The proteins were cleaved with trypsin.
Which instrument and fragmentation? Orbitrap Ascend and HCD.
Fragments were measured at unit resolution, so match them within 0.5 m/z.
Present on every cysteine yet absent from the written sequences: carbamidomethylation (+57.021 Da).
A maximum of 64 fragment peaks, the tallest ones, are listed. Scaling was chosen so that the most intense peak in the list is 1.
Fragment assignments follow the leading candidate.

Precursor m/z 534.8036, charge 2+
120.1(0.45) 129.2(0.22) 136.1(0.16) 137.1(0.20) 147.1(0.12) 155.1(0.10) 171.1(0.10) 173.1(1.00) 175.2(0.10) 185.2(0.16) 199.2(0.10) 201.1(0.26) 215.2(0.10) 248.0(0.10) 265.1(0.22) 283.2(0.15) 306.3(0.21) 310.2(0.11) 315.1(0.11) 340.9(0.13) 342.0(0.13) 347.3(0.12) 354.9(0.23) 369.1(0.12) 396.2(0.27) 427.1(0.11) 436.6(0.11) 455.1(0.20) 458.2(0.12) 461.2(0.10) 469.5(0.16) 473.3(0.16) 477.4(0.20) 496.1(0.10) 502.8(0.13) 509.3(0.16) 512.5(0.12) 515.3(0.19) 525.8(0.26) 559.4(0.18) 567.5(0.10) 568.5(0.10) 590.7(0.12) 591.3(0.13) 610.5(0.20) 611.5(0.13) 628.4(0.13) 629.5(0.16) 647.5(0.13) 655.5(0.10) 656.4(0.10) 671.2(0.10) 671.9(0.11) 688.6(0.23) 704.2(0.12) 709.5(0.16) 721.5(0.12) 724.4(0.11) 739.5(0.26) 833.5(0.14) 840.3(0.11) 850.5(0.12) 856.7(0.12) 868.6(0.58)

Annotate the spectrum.
155.1 (y1 +K[Label:13C(6)15N(2)]), 283.2 (y2 +Q), 396.2 (y3 +I), 509.3 (y4 +I), 610.5 (y5 +T), 739.5 (y6 +E), 868.6 (y7 +E), 201.1 (b2 +SL), 137.1 (y1-H2O), 265.1 (y2-H2O), 173.1 (a2), 525.8 (parent-H2O 2+)

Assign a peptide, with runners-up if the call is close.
{"SLEETIIQK[Label:13C(6)15N(2)]": 0.99}